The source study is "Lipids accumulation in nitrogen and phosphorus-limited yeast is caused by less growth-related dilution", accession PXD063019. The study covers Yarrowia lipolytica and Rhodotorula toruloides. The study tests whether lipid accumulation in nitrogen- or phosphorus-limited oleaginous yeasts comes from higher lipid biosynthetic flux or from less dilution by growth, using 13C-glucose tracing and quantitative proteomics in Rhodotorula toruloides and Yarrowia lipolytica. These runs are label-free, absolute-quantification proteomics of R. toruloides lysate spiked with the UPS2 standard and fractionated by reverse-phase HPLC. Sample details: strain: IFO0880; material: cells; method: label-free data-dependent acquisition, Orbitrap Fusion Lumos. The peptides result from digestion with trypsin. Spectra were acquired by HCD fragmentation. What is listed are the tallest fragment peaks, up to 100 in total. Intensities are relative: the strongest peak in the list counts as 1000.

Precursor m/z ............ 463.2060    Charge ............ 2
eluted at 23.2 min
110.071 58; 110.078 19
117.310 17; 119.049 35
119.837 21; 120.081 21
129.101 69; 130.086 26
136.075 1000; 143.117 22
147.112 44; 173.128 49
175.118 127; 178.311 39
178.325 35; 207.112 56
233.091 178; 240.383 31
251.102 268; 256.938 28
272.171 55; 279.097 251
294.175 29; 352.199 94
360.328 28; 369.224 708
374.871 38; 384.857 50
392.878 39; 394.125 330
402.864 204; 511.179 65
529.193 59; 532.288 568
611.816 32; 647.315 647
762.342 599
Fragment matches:
175.12  y1
272.17  y2
369.22  y3
532.29  y4
647.32  y5
762.34  y6
279.10  b2
394.13  b3
352.20  y3-NH3
251.10  a2
136.08  immonium Y
Call: YDDYPPR
Reliability: almost certain, 99%
Lower-ranked matches: nothing close
Modified residues: none
From protein: BY PROTMAP: gi|472582411|gb|EMS20097.1| transformer-SR ribonucleoprotein [Rhodosporidium toruloides NP11] gi|647402461|emb|CDR48717.1| RHTO0S19e03136g1_1 [Rhodosporidium toruloides] (FGENESH: predicted gene_13.265, A0A0K3CLN8)
Residues: 210-216
Species: Rhodotorula toruloides
Observed mass: 924.397 Da
Residues the ladder does not order: none